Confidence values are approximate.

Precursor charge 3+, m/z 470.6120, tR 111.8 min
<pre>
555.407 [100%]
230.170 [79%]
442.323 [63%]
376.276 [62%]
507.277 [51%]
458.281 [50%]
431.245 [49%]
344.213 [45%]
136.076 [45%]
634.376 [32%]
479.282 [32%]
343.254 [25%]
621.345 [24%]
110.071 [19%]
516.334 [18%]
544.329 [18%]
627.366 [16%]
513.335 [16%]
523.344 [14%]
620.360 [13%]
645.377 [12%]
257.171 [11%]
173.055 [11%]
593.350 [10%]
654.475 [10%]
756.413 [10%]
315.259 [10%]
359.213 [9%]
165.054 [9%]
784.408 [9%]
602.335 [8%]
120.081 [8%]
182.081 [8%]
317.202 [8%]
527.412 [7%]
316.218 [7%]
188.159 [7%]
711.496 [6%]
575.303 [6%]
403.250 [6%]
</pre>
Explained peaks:
- 376.276: y1
- 513.335: y2
- 257.171: y2(2+)
- 343.254: b1
- 458.281: b2
- 621.345: b3
- 784.408: b4
- 315.259: a1
- 593.350: a3
- 756.413: a4
- 110.071: Imm-H
- 136.076: Imm-Y
- 230.170: intact tag
Proposed peptide: (+229.16)-LDYYLHK(+229.16) (secure, 99%)
Molecular formula: C62[13C]8H106N12[15N]2O16
Calculated monoisotopic mass: 1408.8120 Da
Cleavages seen: 6 of 6
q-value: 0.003
Precursor neutral mass: 1408.814 Da

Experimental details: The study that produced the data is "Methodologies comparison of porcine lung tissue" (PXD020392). The sample originates from Sus scrofa domesticus. Experimental condition: material: lung tissue; tmt mix: control and hydrogen sulfide inhalation lung samples; fraction: fraction 4. Protease: trypsin. The peptide ions were fragmented by HCD; the mass spectrometer was Orbitrap Fusion Lumos.